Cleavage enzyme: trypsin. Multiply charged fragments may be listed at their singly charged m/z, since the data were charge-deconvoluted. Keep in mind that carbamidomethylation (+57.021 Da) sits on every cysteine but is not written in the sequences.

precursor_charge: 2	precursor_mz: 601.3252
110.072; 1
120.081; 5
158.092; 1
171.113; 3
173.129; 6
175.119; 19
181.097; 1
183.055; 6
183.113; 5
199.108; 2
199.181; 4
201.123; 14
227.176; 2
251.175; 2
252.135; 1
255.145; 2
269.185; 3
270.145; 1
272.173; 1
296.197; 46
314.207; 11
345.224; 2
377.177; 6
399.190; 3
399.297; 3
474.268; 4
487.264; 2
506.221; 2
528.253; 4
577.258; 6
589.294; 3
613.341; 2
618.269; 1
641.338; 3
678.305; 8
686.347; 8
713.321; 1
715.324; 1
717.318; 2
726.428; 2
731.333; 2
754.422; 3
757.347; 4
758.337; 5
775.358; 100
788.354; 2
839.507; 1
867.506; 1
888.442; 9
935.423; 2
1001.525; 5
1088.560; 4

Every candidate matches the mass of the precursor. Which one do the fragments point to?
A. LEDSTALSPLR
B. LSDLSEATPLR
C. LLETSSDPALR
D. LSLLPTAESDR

Option D, LSLLPTAESDR. Matches among the b and y ions: 2 for A, 4 for B, 3 for C and 11 for D.

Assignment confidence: firm, 99%
Identified fragments: 775.36 y7+; 296.20 b3-H2O+; 175.12 y1+; 201.12 b2+; 314.21 b3+; 888.44 y8+; 678.31 y6+; 173.13 a2+; 377.18 y3+; 577.26 y5+; 1001.53 y9+; 758.34 y7-NH3+; 183.11 b2-H2O+; 199.18 LL-CO internal; 757.35 y7-H2O+; 1088.56 y10+; 399.19 PTAE internal; 171.11 PT-CO internal; 199.11 PT internal; 506.22 y4+; 227.18 LL internal; 158.09 y1-NH3+; 252.14 PTA-H2O internal; 181.10 PT-H2O internal; 270.15 PTA internal